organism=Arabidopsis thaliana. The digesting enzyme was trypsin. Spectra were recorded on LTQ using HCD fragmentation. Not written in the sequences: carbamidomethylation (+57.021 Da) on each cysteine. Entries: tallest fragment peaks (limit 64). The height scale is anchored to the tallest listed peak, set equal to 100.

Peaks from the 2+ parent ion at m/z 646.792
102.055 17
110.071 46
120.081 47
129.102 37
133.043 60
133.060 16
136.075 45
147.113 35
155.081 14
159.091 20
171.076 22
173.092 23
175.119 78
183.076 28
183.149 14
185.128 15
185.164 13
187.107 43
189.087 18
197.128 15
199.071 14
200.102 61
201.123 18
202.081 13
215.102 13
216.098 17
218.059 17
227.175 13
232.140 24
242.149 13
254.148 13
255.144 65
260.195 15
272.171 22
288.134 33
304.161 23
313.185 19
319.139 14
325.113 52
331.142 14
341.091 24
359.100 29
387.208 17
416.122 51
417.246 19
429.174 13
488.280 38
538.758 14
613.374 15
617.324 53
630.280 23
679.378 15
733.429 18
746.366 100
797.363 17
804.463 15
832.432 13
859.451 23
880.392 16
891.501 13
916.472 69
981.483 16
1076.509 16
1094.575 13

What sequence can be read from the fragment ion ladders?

Precursor neutral mass is 1291.569 Da (m/z 646.792, charge state 2+).

y series from the C-terminal end, starting value H2O + H+ (19.018):
y1 175.119: +156.101 = R
y2 304.161: +129.042 = E
y3 417.246: +113.085 = L/I
y4 488.280: +71.034 = A
y5 617.324: +129.044 = E
y6 746.366: +129.042 = E
y7 859.451: +113.085 = L/I
y8 916.472: +57.021 = G
y9 1076.509: +160.037 = C(+57.02)
Step from the final y ion to the whole peptide (MH+): 216.07 = maybe D + T, or E + S; order not shown

Partial sequence: <216.07>CGLEEALER. L = Leu or Ile.

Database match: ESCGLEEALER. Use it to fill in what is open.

The gap of 216.07 is ES, calculated 216.075.
Whole peptide: calculated 1291.571 Da, measured 1291.569.

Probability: 0.99
Marked peaks:
102.055	a1+
133.043	C(cam) immonium
175.119	y1+
189.087	a2+
199.071	b2-H2O+
304.161	y2+
331.142	int(CGL)
359.100	b3-H2O+
416.122	b4-H2O+
417.246	y3+
488.280	y4+
538.758	y9++
617.324	y5+
746.366	y6+
859.451	y7+
916.472	y8+
1076.509	y9+